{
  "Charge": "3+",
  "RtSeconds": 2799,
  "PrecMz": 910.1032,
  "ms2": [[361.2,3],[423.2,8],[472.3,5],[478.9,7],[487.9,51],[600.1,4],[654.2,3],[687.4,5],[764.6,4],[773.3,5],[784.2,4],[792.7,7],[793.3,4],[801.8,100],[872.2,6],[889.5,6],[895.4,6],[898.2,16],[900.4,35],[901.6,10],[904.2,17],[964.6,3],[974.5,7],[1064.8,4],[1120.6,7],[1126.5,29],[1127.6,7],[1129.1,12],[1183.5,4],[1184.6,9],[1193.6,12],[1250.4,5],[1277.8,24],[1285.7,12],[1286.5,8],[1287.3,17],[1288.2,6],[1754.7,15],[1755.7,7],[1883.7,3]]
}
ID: (tmt)-LEQSNVPEGPGSGTGDESSGPRGER
P(correct): 99%
Elemental formula: C107[13C]4H179N34[15N]O45; Precursor error: -0.8 ppm; Intensity explained: 82%; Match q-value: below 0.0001; Protein: Spectrin beta chain (Sptbn2, Q68FG2); Taxon: Mus musculus; Residues whose order the peaks leave open: P7-E8, P10-D16, S18-R22, G23-E24
Annotated peaks: 361.2 y3, 423.2 y8 2+, 974.5 y9, 487.9 y9 2+, 801.8 y17 2+, 964.6 y20 2+, 1064.8 y22 2+, 1129.1 y23 2+, 1193.6 y24 2+, 472.3 b2, 600.1 b3, 687.4 b4, 900.4 b6, 1126.5 b8, 1183.5 b9, 1754.7 b16, 1883.7 b17, 1277.8 b24 2+, 654.2 y6-NH3, 1286.5 y13-H2O, 1287.3 y13-NH3, 792.7 y17-H2O 2+, 784.2 b5-NH3, 1184.6 b22 2+ or y24-H2O 2+, 904.2 precursor-H2O 3+, 1127.6 b8 isotope, 1288.2 y13-NH3 isotope, 1755.7 b16 isotope

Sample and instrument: Species: Mus musculus. Digestion was done with trypsin. The peptide ions were fragmented by CID. Fragment masses are of low resolution, good to about 0.5 m/z.